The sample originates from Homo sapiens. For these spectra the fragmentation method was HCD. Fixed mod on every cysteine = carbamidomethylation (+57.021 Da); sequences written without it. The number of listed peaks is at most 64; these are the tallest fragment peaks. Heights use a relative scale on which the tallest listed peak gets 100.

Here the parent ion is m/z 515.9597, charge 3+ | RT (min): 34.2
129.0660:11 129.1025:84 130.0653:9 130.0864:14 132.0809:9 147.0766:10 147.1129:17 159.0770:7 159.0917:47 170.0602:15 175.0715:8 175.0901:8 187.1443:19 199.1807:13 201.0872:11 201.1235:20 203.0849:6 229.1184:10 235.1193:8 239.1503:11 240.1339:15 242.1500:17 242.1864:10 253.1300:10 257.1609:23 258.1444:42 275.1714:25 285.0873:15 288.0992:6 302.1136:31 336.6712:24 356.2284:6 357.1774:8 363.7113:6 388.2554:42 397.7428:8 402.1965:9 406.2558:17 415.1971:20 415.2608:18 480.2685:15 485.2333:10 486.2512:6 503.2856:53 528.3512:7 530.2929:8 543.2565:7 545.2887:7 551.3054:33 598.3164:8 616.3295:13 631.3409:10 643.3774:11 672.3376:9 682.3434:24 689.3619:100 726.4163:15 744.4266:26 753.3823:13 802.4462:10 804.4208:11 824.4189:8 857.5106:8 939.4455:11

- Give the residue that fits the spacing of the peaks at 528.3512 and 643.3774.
  Between the peaks lies a gap of 115.0262, matching aspartate (D), for which the residue mass is 115.0269.

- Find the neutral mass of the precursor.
  The m/z less the proton mass (1.00728), all multiplied by 3, is 1544.857 Da.

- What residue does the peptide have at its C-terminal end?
  Lysine [K].

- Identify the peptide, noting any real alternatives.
  1. LKKSADTLWDIQK (99%)

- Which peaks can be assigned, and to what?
  689.3619 → y5
129.1025 → y1-H2O
503.2856 → y4
159.0917 → immonium W
388.2554 → y3
258.1444 → y2-NH3
302.1136 → int. WD
744.4266 → b7
275.1714 → y2
336.6712 → y5-NH3^2
257.1609 → y2-H2O
201.1235 → int. DI-CO
415.1971 → int. LWD
242.1500 → int. IQ
147.1129 → y1
726.4163 → b7-H2O
130.0864 → y1-NH3
643.3774 → b6
242.1864 → b2
229.1184 → int. DI
802.4462 → y6
402.1965 → int. KSAD
672.3376 → y5-NH3
357.1774 → int. DIQ
857.5106 → b8
543.2565 → int. WDIQ
528.3512 → b5
159.0770 → int. SA
363.7113 → b7-H2O^2
486.2512 → y4-NH3

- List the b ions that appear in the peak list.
  b2, b5, b6, b7 and b8.

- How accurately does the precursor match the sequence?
  The error is +0.7 ppm, given a calculated m/z of 515.9594.

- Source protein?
  L-lactate dehydrogenase B chain (LDHB, P07195), residues 317 to 329.

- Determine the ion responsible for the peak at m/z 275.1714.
  At m/z 275.1714: y2, corresponding to the last 2 residues (QK), charge 1+.